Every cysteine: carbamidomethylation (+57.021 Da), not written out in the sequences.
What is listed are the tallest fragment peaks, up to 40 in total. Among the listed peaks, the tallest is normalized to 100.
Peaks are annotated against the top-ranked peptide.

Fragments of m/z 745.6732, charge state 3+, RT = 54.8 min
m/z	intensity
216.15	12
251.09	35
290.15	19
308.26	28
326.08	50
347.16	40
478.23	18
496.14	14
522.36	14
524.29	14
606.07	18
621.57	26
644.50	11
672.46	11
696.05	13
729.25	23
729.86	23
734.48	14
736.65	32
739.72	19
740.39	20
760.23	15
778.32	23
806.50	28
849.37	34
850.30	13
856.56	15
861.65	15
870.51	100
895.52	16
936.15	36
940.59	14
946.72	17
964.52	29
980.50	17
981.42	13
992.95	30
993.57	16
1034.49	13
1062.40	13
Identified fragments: {"251.09": "y2", "290.15": "y3-H2O", "308.26": "y3", "326.08": "b3", "347.16": "y4-H2O", "478.23": "y5-H2O", "496.14": "y5", "522.36": "b5", "672.46": "b12²⁺", "729.25": "b13²⁺", "734.48": "b7", "739.72": "precursor-H2O³⁺", "760.23": "y8-H2O", "778.32": "y8", "806.50": "b15²⁺", "849.37": "b8", "850.30": "b8 13C", "861.65": "b16-H2O²⁺", "870.51": "b16²⁺", "936.15": "b17²⁺", "964.52": "b18²⁺", "980.50": "b9", "981.42": "b9 13C", "992.95": "b19²⁺", "1034.49": "b20-H2O²⁺"}
Candidates:
1. TSHPVVIDMPEHNPGQMGGTM (prob. 99%)
Formula: C93H147N27O31S3 | Theoretical neutral mass: 2233.9918 Da | Protein: CTP synthase 1 (Ctps1, P70698) | Protein's organism: Mus musculus | Stretches of unproven order: T1-H3, P4-V5, V6-I7, P10-H12, P14-G15, T20-M21

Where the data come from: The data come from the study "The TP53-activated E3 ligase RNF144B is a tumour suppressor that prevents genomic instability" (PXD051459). The sample originates from Mus musculus. Sample conditions: material: oncogene-expressing (E1A, HRas G12V) mouse embryonic fibroblasts; genotype: control shRNA (Renilla); medium: DMEM with 10% FBS. The protein sample was treated with trypsin for digestion. How were the spectra acquired? On Orbitrap Eclipse, using HCD. Fragment masses are of low resolution, good to about 0.5 m/z.